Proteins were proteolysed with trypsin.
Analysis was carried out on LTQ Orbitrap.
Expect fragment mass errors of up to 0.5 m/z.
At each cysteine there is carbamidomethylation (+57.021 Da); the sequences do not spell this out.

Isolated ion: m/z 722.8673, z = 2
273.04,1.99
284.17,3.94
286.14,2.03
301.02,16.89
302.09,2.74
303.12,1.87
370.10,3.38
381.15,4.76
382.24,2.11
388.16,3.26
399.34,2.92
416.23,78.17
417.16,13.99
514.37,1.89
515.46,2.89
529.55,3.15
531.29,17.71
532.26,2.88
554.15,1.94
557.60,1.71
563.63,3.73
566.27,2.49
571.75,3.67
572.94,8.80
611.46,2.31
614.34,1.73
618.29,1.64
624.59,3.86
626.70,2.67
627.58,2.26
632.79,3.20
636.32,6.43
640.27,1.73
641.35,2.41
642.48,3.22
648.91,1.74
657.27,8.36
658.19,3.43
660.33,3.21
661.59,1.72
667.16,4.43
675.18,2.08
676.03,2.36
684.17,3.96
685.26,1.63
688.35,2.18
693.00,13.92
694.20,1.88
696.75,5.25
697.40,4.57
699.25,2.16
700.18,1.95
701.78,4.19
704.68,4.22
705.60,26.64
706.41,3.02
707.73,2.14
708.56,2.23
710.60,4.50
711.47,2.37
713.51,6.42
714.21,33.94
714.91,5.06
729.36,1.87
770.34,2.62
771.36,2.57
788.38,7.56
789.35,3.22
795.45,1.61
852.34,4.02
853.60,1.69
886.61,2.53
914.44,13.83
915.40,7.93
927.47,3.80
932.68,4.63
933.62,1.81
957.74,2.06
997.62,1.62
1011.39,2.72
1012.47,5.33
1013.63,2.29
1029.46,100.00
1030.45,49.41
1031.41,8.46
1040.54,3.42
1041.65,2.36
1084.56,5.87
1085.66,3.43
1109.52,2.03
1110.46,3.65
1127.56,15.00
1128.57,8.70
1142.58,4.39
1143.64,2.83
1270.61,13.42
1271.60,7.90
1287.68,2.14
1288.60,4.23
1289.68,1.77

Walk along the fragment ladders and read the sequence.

The neutral mass of the precursor (m/z 722.8673, 2+) is 1443.720 Da.

y ladder (C-terminus first), start = water + proton (19.018):
y ion 416.23: +397.21 = an unread stretch
y ion 531.29: +115.06 = D
y ion 660.33: +129.04 = E
y ion 788.38: +128.05 = K/Q
MH+ - last y ion: 656.35 = an unread stretch

b series, read from the N-terminus, beginning at a proton (1.007):
b2 301.02: +300.01 = possibly H + Y, or N + W (order not shown)
b3 388.16: +87.14 = S
b5 657.27: +269.11 = possibly L/I + R (order not shown)
b7 914.44: +257.17 = possibly A + W, or C(+57.02) + P, or E + K/Q, or R + T (order not shown)
b8 1029.46: +115.02 = D
b9 1142.58: +113.12 = L/I
b10 1270.61: +128.03 = K/Q
MH+ minus water minus the last b ion: 156.11 = R

Together the steps give {300.01}S{269.11}(K/Q)EDL(K/Q)R, with each open stretch written as its mass. Each L may be isoleucine.

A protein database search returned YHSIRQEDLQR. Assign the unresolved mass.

300.01: YH, 300.122 by calculation
269.11: IR, 269.185 by calculation
Total: 1443.722 Da calculated, 1443.720 Da from the precursor.

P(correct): 0.99
Peak annotations: y2-NH3 = 286.14, b2 = 301.02, b3-H2O = 370.10, b3 = 388.16, y3 = 416.23, y3 13C = 417.16, y4 = 531.29, y4 13C = 532.26, y9^2+ = 572.94, y10^2+ = 641.35, b5 = 657.27, b5 13C = 658.19, y5 = 660.33, prec-H2O^2+ = 714.21, y6-H2O = 770.34, y6 = 788.38, y6 13C = 789.35, b7 = 914.44, b7 13C = 915.40, y7-NH3 = 927.47, b8-H2O = 1011.39, b8-NH3 = 1012.47, b8-NH3 13C = 1013.63, b8 = 1029.46, b8 13C = 1030.45, y8-NH3 = 1040.54, y8-NH3 13C = 1041.65, y9-NH3 = 1127.56, y9-NH3 13C = 1128.57, b9 = 1142.58, b9 13C = 1143.64, b10 = 1270.61, b10 13C = 1271.60